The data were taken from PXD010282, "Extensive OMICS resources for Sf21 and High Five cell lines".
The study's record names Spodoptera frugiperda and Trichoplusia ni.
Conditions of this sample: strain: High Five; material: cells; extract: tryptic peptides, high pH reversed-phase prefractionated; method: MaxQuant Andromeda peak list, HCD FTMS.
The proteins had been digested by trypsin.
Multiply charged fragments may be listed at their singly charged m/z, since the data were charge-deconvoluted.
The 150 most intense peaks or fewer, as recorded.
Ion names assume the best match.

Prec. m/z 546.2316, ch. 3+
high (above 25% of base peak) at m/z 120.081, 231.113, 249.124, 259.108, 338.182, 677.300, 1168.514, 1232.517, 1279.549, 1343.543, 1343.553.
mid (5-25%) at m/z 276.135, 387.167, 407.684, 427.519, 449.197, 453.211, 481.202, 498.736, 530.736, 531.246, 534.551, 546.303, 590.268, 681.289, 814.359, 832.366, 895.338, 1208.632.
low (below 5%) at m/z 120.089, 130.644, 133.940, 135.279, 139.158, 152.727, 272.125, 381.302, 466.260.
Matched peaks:
338.18: y2+ +YR
453.21: y3+ +D
590.27: y4+ +H
677.30: y5+ +S
814.36: y6+ +H
407.68: y6++
481.20: y7++ +M(ox)
530.74: y8++ +V
1232.52: y10+ +GD
498.74: y8-CH4SO++
1168.51: y10-CH4SO+
1343.54: y11-NH3+
259.11: b2-H2O+
387.17: b3-H2O+
249.12: a2+
272.13: int GDV
276.14: int FQ
120.08: F immonium
Sequence: EFQGDVM(ox)HSHDYR - very strong, 99%
Modifications: oxidation on M7
Chemical formula: C69H97N21O24S
Monoisotopic mass: 1635.6736 Da
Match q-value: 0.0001
Species: Trichoplusia ni
Residues whose order the peaks leave open: E1-Q3, G4-D5, Y12-R13